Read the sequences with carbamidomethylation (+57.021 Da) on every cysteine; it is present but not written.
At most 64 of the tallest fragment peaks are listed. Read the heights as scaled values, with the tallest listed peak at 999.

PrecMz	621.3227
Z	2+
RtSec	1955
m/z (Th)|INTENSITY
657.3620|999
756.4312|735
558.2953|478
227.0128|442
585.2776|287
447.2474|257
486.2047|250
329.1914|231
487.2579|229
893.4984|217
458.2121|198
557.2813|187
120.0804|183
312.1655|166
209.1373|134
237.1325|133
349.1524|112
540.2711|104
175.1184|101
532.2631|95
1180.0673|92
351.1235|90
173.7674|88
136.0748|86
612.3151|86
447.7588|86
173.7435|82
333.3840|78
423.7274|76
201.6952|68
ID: YGQHVVAGTPGR (firm)
Formula: C54H84N18O16 | Precursor mass error: -0.3 ppm | Matched intensity: 77% | Cleavages seen: 7 of 11 | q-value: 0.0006 | Protein's organism: Homo sapiens | Cleavage: one end was not made by the enzyme
Annotated peaks: 175.1184 y1, 329.1914 y3, 487.2579 y5, 558.2953 y6, 657.3620 y7, 756.4312 y8, 893.4984 y9, 447.2474 y9++, 349.1524 b3, 486.2047 b4, 585.2776 b5, 312.1655 y3-NH3, 458.2121 a4, 557.2813 a5, 612.3151 prec-H2O++, 209.1373 internal HV-CO, 237.1325 internal HV, 136.0748 immonium Y

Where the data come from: Sampled organism(s): Homo sapiens. Conditions of this sample: treatment: bait: KAT6A-TIF2 fusion. Proteolysis: trypsin. MS instrument: Orbitrap Exploris 480 | fragmentation: HCD.